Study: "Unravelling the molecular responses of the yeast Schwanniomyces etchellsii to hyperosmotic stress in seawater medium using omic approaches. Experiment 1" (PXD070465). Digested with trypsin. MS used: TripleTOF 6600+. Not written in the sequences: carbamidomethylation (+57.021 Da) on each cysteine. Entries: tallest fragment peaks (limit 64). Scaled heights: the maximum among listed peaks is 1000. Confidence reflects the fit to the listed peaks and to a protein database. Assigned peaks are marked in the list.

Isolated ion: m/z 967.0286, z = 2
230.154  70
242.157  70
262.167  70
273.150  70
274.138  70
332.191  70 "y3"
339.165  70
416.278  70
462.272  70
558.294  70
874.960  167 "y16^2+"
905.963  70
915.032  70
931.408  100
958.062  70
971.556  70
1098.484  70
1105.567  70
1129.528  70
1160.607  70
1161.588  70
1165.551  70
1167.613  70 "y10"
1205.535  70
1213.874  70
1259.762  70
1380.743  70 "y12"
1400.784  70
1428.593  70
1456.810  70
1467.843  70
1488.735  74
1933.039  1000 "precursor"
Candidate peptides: {"AIPSALVNHVEKNDLQGK": "60%", "anything else": "40%"}
Measured neutral mass: 1932.043 Da